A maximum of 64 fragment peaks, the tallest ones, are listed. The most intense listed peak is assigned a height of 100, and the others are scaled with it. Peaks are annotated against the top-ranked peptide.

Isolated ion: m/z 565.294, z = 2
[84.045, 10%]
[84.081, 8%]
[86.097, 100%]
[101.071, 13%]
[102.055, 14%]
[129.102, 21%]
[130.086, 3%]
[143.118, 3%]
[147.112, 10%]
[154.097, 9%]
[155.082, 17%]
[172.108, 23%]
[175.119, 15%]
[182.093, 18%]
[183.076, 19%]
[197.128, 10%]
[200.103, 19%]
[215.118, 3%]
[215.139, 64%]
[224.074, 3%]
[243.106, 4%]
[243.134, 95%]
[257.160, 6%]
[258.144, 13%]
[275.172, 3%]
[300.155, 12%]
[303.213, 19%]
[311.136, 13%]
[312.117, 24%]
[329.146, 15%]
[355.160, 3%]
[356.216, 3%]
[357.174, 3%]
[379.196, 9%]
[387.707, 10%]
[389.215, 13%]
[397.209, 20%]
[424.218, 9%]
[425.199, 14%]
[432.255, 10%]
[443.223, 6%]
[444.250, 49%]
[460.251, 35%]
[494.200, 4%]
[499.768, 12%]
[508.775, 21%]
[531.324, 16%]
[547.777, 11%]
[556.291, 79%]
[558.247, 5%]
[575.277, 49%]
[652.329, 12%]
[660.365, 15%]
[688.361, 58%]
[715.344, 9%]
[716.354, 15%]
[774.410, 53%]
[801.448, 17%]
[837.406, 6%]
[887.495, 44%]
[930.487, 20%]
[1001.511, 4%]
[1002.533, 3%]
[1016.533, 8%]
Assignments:
* 86.097 = Imm-L/I
* 556.291 = precursor-H2O^2
* 688.361 = y6
* 575.277 = y5
* 460.251 = y4
* 312.117 = b3-NH3
* 172.108 = a2
* 129.102 = y1-H2O
* 930.487 = y8
* 183.076 = b2-NH3
* 200.103 = b2
* 182.093 = b2-H2O
* 801.448 = y7
* 329.146 = b3
* 102.055 = Imm-E
* 425.199 = b4-NH3
* 311.136 = b3-H2O
* 389.215 = y3
* 101.071 = a1
* 258.144 = y2-NH3
* 300.155 = int. LDA
* 652.329 = b6-H2O
* 147.112 = y1
* 84.045 = Imm-E-H2O
* 424.218 = b4-H2O
* 84.081 = Imm-K-NH3
* 443.223 = y4-NH3
* 837.406 = b8-H2O
* 257.160 = y2-H2O
* 558.247 = y5-NH3
* 243.106 = int. NQ
* 275.172 = y2
* 130.086 = y1-NH3
Putative peptide: QAEILDANQK
Conf.: 0.99
Modified residues: none
Calculated mass: 1128.5775 Da
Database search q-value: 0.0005
Neutral mass: 1128.573 Da
Order not fixed by the main ion series: Q1-A2
Probably mixed in: LEINEVEKR, charge 2, m/z 565.32; its peaks: y1 175.119, b2 243.134, y2 303.213, b3 356.216, y3 432.255, y4 531.324, y5 660.365, y6 774.410, y7 887.495, y8 1016.533

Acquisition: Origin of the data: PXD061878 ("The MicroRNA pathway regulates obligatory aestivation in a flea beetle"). The sample was taken from Psylliodes chrysocephalus. Experimental condition: material: whole body, adult females (pool of 4). The digestion used trypsin. Instrument: Q Exactive, HCD.